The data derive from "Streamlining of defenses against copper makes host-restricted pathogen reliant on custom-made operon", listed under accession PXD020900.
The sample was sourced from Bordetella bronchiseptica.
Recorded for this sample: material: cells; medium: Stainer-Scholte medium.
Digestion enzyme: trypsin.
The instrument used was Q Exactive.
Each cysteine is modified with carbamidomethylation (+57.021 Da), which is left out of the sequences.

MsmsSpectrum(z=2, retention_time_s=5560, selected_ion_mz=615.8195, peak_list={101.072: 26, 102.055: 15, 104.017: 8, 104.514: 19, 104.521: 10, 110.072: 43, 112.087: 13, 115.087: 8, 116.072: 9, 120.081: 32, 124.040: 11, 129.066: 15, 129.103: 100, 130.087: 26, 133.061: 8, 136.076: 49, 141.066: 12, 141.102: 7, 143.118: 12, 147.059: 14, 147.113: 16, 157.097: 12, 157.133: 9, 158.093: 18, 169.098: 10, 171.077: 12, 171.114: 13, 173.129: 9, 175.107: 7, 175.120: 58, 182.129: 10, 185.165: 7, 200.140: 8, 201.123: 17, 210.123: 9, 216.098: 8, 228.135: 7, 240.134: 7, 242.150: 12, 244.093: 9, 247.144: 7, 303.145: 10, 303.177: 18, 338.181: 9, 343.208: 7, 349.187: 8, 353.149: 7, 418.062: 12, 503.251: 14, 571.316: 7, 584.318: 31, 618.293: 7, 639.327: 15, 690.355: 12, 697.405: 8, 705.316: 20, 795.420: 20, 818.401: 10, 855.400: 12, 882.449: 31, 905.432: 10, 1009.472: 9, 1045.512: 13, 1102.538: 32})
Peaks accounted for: y1 +R 175.120, y5 639.327, y7 +GV 795.420, y8 +S 882.449, y9 +Y 1045.512, y10 +G 1102.538, b3 +KGY 349.187, y1-NH3 158.093, b2-NH3 169.098, R-NH3 immonium 112.087, Y immonium 136.076
Assignment: KGYSGVGMYLR
Confidence: 0.99
Formula: C55H87N15O15S
Monoisotopic mass: 1229.6227 Da
Share of listed intensity explained: 26%
Backbone bonds with an ion: 6 of 10
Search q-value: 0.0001
Source protein: Exodeoxyribonuclease III (xth_2, A0ABR4RL69)
Species: Bordetella bronchiseptica
Observed mass: 1229.624 Da
Order not fixed by the main ion series: G5-V6, G7-L10
Likely interfering peptide: KQISNLQQSISDAEQR, 3+, precursor 615.65. Ions: y2 303.177, b5 571.316, y6 705.316, y7 818.401, y8 905.432